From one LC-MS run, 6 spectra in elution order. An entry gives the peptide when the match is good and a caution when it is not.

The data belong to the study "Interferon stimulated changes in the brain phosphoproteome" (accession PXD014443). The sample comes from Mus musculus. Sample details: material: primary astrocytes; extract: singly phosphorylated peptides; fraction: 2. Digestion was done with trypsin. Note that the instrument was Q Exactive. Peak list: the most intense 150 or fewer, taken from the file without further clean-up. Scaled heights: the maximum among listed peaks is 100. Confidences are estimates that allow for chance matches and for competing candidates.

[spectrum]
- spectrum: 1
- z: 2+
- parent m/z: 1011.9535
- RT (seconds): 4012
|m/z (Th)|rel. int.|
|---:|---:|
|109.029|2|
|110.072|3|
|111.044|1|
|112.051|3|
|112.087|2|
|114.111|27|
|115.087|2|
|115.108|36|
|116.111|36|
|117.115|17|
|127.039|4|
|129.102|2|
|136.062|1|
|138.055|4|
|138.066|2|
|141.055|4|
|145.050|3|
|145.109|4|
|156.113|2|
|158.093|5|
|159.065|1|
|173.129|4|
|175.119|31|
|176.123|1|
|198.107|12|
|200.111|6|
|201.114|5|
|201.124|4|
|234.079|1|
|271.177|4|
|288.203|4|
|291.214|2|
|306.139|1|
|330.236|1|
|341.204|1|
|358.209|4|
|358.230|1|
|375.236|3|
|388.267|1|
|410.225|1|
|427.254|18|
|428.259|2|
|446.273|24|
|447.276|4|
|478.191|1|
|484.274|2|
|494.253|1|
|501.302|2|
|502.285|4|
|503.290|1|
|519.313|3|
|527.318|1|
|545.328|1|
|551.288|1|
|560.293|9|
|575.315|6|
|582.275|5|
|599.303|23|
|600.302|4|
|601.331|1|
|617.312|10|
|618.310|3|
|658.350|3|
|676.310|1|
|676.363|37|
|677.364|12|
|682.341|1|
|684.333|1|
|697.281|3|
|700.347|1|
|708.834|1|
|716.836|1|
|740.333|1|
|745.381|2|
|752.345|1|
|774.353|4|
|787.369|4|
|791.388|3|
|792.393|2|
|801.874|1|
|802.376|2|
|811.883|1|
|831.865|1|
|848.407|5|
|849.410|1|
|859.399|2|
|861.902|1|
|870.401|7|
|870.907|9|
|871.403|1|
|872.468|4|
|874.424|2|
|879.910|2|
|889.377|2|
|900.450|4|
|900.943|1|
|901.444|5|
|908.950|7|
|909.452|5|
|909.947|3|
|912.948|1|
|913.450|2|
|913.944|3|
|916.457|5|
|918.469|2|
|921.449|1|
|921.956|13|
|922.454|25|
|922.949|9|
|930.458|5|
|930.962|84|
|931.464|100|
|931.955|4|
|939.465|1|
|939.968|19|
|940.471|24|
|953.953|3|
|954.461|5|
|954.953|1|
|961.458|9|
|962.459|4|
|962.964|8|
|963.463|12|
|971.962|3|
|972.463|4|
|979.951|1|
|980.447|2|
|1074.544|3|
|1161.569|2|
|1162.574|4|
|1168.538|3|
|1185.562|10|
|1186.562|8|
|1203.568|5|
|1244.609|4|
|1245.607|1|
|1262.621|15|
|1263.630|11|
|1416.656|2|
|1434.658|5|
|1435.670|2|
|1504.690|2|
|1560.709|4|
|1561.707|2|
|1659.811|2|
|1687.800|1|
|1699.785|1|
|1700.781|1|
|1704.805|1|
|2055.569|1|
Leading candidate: (itraq4)-RGS(ph)GDTSISM(ox)DTEASIR
Match confidence: 0.35
Could also be: (itraq4)-RGSGDTSIS(ph)M(ox)DTEASIR, 0.30; (itraq4)-RGSGDTS(ph)ISM(ox)DTEASIR, 0.20; (itraq4)-RGSGDT(ph)SISM(ox)DTEASIR, 0.15
Matched peaks, assuming the first: [(175.119, "y1+"), (288.203, "y2+"), (375.236, "y3+"), (446.273, "y4+"), (575.315, "y5+"), (676.363, "y6+"), (791.388, "y7+"), (358.230, "b2+"), (697.281, "b5+"), (158.093, "y1-NH3+"), (271.177, "y2-NH3+"), (358.209, "y3-NH3+"), (428.259, "y4-H2O+"), (658.350, "y6-H2O+"), (874.424, "y8-CH4SO+"), (961.458, "y9-CH4SO+"), (1074.544, "y10-CH4SO+"), (1161.569, "y11-CH4SO+"), (1262.621, "y12-CH4SO+"), (341.204, "b2-NH3+"), (427.254, "b3-H3PO4+"), (484.274, "b4-H3PO4+"), (599.303, "b5-H3PO4+"), (700.347, "b6-H3PO4+"), (494.253, "b9-H3PO4++"), (740.333, "b13-H3PO4++"), (330.236, "a2+"), (962.964, "precursor-H3PO4++"), (979.951, "precursor-CH4SO++"), (112.087, "imm. R-NH3"), (145.109, "tag ion"), (114.111, "reporter ion"), (115.108, "reporter ion"), (116.111, "reporter ion"), (117.115, "reporter ion"), (176.123, "y1+ M+1"), (447.276, "y4+ M+1"), (600.302, "b5-H3PO4+ M+1"), (677.364, "y6+ M+1"), (792.393, "y7+ M+1"), (962.459, "y9-CH4SO+ M+1"), (963.463, "precursor-H3PO4++ M+1"), (980.447, "precursor-CH4SO++ M+1"), (1263.630, "y12-CH4SO+ M+1")]

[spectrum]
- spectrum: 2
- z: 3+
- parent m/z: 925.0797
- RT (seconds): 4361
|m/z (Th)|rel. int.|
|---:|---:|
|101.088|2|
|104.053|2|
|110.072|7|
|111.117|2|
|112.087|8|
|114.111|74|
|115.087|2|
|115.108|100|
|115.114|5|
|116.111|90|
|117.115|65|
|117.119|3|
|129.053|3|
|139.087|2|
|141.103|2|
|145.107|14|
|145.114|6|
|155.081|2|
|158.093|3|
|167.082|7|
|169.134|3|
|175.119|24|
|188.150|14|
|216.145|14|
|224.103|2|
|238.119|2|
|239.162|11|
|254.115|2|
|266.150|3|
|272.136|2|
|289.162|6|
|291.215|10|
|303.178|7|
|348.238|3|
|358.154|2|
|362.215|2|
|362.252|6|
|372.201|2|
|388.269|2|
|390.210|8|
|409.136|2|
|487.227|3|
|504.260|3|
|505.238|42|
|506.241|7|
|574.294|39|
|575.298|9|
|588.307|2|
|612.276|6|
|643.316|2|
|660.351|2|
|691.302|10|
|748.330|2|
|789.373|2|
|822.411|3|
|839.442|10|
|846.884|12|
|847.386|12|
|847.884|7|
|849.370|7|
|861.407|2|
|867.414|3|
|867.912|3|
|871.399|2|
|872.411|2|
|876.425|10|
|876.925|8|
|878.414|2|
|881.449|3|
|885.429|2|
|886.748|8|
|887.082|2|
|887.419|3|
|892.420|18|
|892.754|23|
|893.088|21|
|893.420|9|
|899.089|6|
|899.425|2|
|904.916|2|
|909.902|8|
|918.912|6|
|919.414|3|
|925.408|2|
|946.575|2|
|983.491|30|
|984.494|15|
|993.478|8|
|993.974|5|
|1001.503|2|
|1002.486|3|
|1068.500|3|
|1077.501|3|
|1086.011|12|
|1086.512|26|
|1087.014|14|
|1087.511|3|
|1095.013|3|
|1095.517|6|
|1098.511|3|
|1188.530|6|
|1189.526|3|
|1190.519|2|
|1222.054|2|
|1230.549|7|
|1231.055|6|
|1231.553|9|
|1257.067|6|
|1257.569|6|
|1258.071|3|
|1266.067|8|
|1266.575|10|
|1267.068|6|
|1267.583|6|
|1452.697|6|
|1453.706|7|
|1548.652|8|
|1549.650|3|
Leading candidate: (itraq4)-ASSDGEGTMSRPASVDGSPVS(ph)PSTNR
Match confidence: 0.95
Precursor mass error: +1.0 ppm; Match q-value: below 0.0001
Matched peaks: [(175.119, "y1+"), (289.162, "y2+"), (574.294, "y5+"), (216.145, "b1+"), (303.178, "b2+"), (390.210, "b3+"), (505.238, "b4+"), (691.302, "b6+"), (748.330, "b7+"), (849.370, "b8+"), (612.276, "b11++"), (789.373, "b15++"), (846.884, "b16++"), (918.912, "b18++"), (158.093, "y1-NH3+"), (272.136, "y2-NH3+"), (643.316, "y6-H3PO4+"), (839.442, "y8-H3PO4+"), (983.491, "y10-H3PO4+"), (1098.511, "y11-H3PO4+"), (1452.697, "y15-H3PO4+"), (1086.011, "y22-H3PO4++"), (1230.549, "y25-H3PO4++"), (372.201, "b3-H2O+"), (487.227, "b4-H2O+"), (909.902, "b18-H2O++"), (188.150, "a1+"), (362.215, "a3+"), (892.420, "precursor-H3PO4+++"), (104.053, "imm. M"), (112.087, "imm. R-NH3"), (114.111, "reporter ion"), (115.108, "reporter ion"), (115.114, "reporter ion"), (116.111, "reporter ion"), (117.115, "reporter ion"), (117.119, "reporter ion"), (506.241, "b4+ M+1"), (575.298, "y5+ M+1"), (847.386, "b16++ M+1"), (847.884, "b16++ M+2"), (892.754, "precursor-H3PO4+++ M+1"), (893.088, "precursor-H3PO4+++ M+2"), (893.420, "precursor-H3PO4+++ M+3"), (919.414, "b18++ M+1"), (984.494, "y10-H3PO4+ M+1"), (1086.512, "y22-H3PO4++ M+1"), (1087.014, "y22-H3PO4++ M+2"), (1087.511, "y22-H3PO4++ M+3"), (1231.055, "y25-H3PO4++ M+1"), (1231.553, "y25-H3PO4++ M+2"), (1453.706, "y15-H3PO4+ M+1")]

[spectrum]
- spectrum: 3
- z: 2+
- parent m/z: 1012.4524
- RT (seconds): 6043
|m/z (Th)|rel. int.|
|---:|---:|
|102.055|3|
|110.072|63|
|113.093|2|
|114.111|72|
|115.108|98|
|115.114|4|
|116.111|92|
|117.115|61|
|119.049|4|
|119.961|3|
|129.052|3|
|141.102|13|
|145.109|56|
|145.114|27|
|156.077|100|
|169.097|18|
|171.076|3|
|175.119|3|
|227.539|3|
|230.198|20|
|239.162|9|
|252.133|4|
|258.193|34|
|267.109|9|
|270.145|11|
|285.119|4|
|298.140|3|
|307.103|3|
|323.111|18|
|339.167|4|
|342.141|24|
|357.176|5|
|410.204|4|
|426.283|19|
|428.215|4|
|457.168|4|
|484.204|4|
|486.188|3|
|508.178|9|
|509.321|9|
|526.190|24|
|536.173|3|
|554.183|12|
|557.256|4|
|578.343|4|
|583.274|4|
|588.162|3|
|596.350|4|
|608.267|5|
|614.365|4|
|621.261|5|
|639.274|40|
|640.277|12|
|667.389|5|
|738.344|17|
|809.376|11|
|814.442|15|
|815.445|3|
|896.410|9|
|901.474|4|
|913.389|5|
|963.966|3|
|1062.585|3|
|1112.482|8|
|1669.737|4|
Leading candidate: (itraq4)-LPATSAESESAVIS(ph)DGEH
Match confidence: 0.99
Precursor mass error: -0.1 ppm
Matched peaks: [(156.077, "y1+"), (285.119, "y2+"), (342.141, "y3+"), (457.168, "y4+"), (258.193, "b1+"), (426.283, "b3+"), (614.365, "b5+"), (814.442, "b7+"), (901.474, "b8+"), (267.109, "y2-H2O+"), (526.190, "y5-H3PO4+"), (639.274, "y6-H3PO4+"), (738.344, "y7-H3PO4+"), (809.376, "y8-H3PO4+"), (896.410, "y9-H3PO4+"), (1112.482, "y11-H3PO4+"), (621.261, "y12-H3PO4++"), (509.321, "b4-H2O+"), (596.350, "b5-H2O+"), (667.389, "b6-H2O+"), (230.198, "a1+"), (141.102, "internal-PA-CO"), (169.097, "internal-PA"), (252.133, "internal-PAT-H2O"), (270.145, "internal-PAT"), (357.176, "internal-PATS"), (428.215, "internal-PATSA"), (557.256, "internal-PATSAE"), (102.055, "imm. E"), (110.072, "imm. H"), (145.109, "tag ion"), (114.111, "reporter ion"), (115.108, "reporter ion"), (115.114, "reporter ion"), (116.111, "reporter ion"), (117.115, "reporter ion"), (640.277, "y6-H3PO4+ M+1"), (815.445, "b7+ M+1")]

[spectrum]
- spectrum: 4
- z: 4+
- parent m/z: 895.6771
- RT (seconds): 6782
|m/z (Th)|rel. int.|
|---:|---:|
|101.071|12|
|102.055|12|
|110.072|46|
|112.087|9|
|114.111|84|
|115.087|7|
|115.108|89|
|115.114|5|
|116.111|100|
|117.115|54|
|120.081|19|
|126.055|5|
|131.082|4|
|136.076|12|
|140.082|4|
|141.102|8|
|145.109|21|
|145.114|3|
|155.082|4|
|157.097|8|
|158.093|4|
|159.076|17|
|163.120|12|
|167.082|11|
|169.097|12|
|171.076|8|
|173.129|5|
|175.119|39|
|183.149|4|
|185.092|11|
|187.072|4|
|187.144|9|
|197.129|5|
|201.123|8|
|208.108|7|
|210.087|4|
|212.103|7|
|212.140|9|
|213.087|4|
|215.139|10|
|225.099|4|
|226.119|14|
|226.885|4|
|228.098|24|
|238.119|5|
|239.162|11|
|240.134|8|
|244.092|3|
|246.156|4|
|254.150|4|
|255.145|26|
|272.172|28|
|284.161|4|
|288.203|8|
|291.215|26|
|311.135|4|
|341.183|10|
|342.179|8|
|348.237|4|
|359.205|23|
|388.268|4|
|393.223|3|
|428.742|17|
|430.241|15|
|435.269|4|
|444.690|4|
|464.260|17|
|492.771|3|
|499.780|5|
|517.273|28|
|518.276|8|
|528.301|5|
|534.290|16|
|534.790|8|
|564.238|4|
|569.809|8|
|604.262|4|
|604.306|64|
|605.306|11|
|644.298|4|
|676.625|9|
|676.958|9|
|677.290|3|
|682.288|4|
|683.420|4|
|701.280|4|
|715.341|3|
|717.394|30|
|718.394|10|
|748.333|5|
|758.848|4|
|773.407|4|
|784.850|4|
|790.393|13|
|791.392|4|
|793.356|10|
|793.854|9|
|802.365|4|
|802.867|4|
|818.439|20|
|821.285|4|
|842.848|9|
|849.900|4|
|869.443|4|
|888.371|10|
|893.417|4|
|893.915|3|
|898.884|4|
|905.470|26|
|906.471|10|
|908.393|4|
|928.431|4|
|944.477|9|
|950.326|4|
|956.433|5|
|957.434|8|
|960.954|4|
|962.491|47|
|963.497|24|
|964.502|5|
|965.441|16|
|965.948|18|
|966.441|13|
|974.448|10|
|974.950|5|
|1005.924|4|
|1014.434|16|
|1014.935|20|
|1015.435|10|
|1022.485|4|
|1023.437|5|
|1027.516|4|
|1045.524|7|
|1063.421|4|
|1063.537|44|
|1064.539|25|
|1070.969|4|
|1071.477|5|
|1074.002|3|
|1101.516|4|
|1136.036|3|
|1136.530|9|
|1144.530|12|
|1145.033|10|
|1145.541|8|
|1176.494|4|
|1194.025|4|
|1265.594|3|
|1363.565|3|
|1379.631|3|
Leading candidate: (itraq4)-ARSS(ph)FDSSTAENHSLSGSLTGSLTGSTLSSASPR
Match confidence: 0.50
Could also be: (itraq4)-ARS(ph)SFDSSTAENHSLSGSLTGSLTGSTLSSASPR, 0.45
Matched peaks, assuming the first: [(175.119, "y1+"), (272.172, "y2+"), (359.205, "y3+"), (430.241, "y4+"), (517.273, "y5+"), (604.306, "y6+"), (717.394, "y7+"), (818.439, "y8+"), (905.470, "y9+"), (962.491, "y10+"), (1063.537, "y11+"), (802.867, "y32++++"), (888.371, "b6+"), (444.690, "b6++"), (1363.565, "b11+"), (682.288, "b11++"), (1023.437, "b18++"), (158.093, "y1-NH3+"), (255.145, "y2-NH3+"), (342.179, "y3-NH3+"), (944.477, "y10-H2O+"), (1045.524, "y11-H2O+"), (528.301, "b4-H3PO4+"), (790.393, "b6-H3PO4+"), (1265.594, "b11-H3PO4+"), (1379.631, "b12-H3PO4+"), (758.848, "b13-H3PO4++"), (802.365, "b14-H3PO4++"), (842.848, "b14-NH3++"), (898.884, "b15-H2O++"), (974.448, "b18-H3PO4++"), (1014.434, "b18-H2O++"), (1070.969, "b19-H2O++"), (1194.025, "b22-NH3++"), (131.082, "internal-TG-CO"), (157.097, "internal-SP-CO"), (159.076, "internal-TG"), (167.082, "internal-SP-H2O"), (173.129, "internal-SL-CO"), (185.092, "internal-SP"), (187.144, "internal-LT-CO"), (197.129, "internal-LT-H2O"), (201.123, "internal-SL"), (215.139, "internal-LT"), (225.099, "internal-HS"), (244.092, "internal-EN"), (102.055, "imm. E"), (110.072, "imm. H"), (112.087, "imm. R-NH3"), (120.081, "imm. F"), (145.109, "tag ion"), (114.111, "reporter ion"), (115.108, "reporter ion"), (115.114, "reporter ion"), (116.111, "reporter ion"), (117.115, "reporter ion"), (518.276, "y5+ M+1"), (605.306, "y6+ M+1"), (718.394, "y7+ M+1"), (791.392, "b6-H3PO4+ M+1"), (906.471, "y9+ M+1"), (963.497, "y10+ M+1"), (964.502, "y10+ M+2"), (974.950, "b18-H3PO4++ M+1"), (1014.935, "b18-H2O++ M+1"), (1015.435, "b18-H2O++ M+2"), (1064.539, "y11+ M+1"), (1071.477, "b19-H2O++ M+1")]

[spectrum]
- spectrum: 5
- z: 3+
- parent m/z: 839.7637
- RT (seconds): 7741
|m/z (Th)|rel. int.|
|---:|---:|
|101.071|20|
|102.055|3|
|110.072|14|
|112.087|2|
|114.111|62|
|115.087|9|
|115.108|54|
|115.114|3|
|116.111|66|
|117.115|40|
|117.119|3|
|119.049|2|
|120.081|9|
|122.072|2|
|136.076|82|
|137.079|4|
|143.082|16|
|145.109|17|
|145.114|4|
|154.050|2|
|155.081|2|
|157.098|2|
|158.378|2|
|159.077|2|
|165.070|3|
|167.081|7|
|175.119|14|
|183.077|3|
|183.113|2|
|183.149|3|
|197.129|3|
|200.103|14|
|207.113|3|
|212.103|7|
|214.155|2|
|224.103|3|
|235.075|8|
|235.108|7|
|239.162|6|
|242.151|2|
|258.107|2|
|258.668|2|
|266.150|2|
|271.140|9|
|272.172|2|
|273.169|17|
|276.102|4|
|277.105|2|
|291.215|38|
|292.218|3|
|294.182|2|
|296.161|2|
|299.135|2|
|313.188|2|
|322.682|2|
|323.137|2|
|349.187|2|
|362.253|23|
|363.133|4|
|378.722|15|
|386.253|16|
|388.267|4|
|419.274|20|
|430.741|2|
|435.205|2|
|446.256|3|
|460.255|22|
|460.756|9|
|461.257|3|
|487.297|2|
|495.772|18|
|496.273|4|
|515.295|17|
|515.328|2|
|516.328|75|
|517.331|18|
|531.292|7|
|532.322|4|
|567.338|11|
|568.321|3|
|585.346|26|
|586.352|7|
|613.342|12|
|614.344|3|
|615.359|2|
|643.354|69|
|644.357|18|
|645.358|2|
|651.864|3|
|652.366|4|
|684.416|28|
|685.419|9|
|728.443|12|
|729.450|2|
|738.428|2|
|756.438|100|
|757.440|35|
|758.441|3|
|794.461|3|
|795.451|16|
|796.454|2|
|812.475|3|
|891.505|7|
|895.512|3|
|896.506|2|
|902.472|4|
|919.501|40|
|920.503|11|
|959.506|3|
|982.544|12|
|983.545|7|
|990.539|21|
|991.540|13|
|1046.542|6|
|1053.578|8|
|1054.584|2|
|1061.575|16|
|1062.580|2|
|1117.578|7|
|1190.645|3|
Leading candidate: (itraq4)-QIEQLYAAQLASM(ox)QVS(ph)PGAK(itraq4)
Match confidence: 0.99
Precursor mass error: +4.1 ppm
Matched peaks: [(291.215, "y1+"), (362.253, "y2+"), (419.274, "y3+"), (516.328, "y4+"), (258.668, "y4++"), (273.169, "b1+"), (386.253, "b2+"), (515.295, "b3+"), (643.354, "b4+"), (756.438, "b5+"), (919.501, "b6+"), (990.539, "b7+"), (1061.575, "b8+"), (585.346, "y5-H3PO4+"), (684.416, "y6-H3PO4+"), (812.475, "y7-H3PO4+"), (959.506, "y8-H3PO4+"), (1046.542, "y9-H3PO4+"), (1117.578, "y10-H3PO4+"), (738.428, "b5-H2O+"), (902.472, "b6-NH3+"), (487.297, "a3+"), (615.359, "a4+"), (728.443, "a5+"), (891.505, "a6+"), (115.087, "internal-AA-CO"), (143.082, "internal-AA"), (155.081, "internal-PG"), (159.077, "internal-AS"), (200.103, "internal-AQ"), (207.113, "internal-YA-CO"), (214.155, "internal-QL-CO"), (235.075, "internal-SM(ox)"), (235.108, "internal-YA"), (242.151, "internal-QL"), (258.107, "internal-EQ"), (271.140, "internal-AAQ"), (276.102, "internal-M(ox)Q"), (313.188, "internal-AQL"), (363.133, "internal-SM(ox)Q"), (101.071, "imm. Q"), (102.055, "imm. E"), (136.076, "imm. Y"), (145.109, "tag ion"), (114.111, "reporter ion"), (115.108, "reporter ion"), (115.114, "reporter ion"), (116.111, "reporter ion"), (117.115, "reporter ion"), (117.119, "reporter ion"), (137.079, "imm. Y M+1"), (292.218, "y1+ M+1"), (517.331, "y4+ M+1"), (586.352, "y5-H3PO4+ M+1"), (644.357, "b4+ M+1"), (645.358, "b4+ M+2"), (685.419, "y6-H3PO4+ M+1"), (729.450, "a5+ M+1"), (757.440, "b5+ M+1"), (758.441, "b5+ M+2"), (920.503, "b6+ M+1"), (991.540, "b7+ M+1"), (1062.580, "b8+ M+1")]

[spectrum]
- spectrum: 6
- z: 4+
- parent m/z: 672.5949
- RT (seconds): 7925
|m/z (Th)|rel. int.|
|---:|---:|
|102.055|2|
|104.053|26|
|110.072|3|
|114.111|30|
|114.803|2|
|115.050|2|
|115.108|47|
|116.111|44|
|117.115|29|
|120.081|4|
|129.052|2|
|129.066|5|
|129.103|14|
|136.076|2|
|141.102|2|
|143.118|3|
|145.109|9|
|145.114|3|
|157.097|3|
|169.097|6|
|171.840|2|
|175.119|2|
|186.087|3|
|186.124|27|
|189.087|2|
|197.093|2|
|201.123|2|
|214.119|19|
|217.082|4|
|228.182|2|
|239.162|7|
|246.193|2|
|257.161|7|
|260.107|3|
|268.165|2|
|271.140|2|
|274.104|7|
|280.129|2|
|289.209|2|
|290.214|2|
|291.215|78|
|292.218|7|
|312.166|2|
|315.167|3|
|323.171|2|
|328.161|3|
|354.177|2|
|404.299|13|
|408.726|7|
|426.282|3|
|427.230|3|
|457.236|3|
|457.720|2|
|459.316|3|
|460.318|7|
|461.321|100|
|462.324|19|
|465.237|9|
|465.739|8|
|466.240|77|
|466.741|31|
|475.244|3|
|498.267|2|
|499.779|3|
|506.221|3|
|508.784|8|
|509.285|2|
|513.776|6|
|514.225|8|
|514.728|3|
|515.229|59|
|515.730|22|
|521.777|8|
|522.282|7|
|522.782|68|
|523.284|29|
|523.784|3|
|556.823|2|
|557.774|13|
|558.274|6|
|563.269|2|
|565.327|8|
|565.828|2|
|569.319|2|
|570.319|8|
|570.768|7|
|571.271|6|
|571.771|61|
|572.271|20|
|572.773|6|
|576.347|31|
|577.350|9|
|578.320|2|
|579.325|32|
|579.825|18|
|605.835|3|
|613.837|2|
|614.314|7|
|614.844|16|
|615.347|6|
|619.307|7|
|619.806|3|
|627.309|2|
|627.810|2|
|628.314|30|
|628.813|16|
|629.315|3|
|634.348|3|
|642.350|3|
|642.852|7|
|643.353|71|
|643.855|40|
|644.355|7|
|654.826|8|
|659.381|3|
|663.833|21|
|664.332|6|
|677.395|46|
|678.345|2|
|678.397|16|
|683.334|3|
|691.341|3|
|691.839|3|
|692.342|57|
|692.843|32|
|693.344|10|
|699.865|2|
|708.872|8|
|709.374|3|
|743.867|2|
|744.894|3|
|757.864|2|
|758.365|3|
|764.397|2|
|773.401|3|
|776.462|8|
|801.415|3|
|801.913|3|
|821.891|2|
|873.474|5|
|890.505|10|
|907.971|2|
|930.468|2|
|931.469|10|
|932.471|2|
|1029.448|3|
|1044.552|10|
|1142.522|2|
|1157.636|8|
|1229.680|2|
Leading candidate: (itraq4)-TK(itraq4)S(ph)NDDLLAGMAGGVNVTNGIK(itraq4)
Match confidence: 0.65
Could also be: (itraq4)-T(ph)K(itraq4)SNDDLLAGMAGGVNVTNGIK(itraq4), 0.25
Matched peaks, assuming the first: [(291.215, "y1+"), (404.299, "y2+"), (461.321, "y3+"), (1029.448, "b6+"), (515.229, "b6++"), (571.771, "b7++"), (628.314, "b8++"), (663.833, "b9++"), (692.342, "b10++"), (757.864, "b11++"), (821.891, "b13++"), (659.381, "y5-NH3+"), (408.726, "b5-H3PO4++"), (931.469, "b6-H3PO4+"), (466.240, "b6-H3PO4++"), (506.221, "b6-H2O++"), (1044.552, "b7-H3PO4+"), (522.782, "b7-H3PO4++"), (1157.636, "b8-H3PO4+"), (579.325, "b8-H3PO4++"), (619.307, "b8-H2O++"), (614.844, "b9-H3PO4++"), (654.826, "b9-H2O++"), (643.353, "b10-H3PO4++"), (683.334, "b10-H2O++"), (708.872, "b11-H3PO4++"), (801.415, "b14-H3PO4++"), (907.971, "b16-H3PO4++"), (115.050, "internal-GG"), (129.066, "internal-AG"), (129.103, "internal-GV-CO"), (157.097, "internal-GV"), (186.087, "internal-AGG"), (186.124, "internal-VN-CO"), (201.123, "internal-VT"), (214.119, "internal-VN"), (260.107, "internal-AGM"), (271.140, "internal-GVN"), (315.167, "internal-NVT"), (328.161, "internal-GGVN"), (104.053, "imm. M"), (145.109, "tag ion"), (114.111, "reporter ion"), (115.108, "reporter ion"), (116.111, "reporter ion"), (117.115, "reporter ion"), (292.218, "y1+ M+1"), (462.324, "y3+ M+1"), (466.741, "b6-H3PO4++ M+1"), (515.730, "b6++ M+1"), (523.284, "b7-H3PO4++ M+1"), (523.784, "b7-H3PO4++ M+2"), (572.271, "b7++ M+1"), (572.773, "b7++ M+2"), (579.825, "b8-H3PO4++ M+1"), (615.347, "b9-H3PO4++ M+1"), (619.806, "b8-H2O++ M+1"), (628.813, "b8++ M+1"), (629.315, "b8++ M+2"), (643.855, "b10-H3PO4++ M+1"), (644.355, "b10-H3PO4++ M+2"), (664.332, "b9++ M+1"), (692.843, "b10++ M+1"), (693.344, "b10++ M+2"), (709.374, "b11-H3PO4++ M+1"), (758.365, "b11++ M+1"), (801.913, "b14-H3PO4++ M+1"), (932.471, "b6-H3PO4+ M+1")]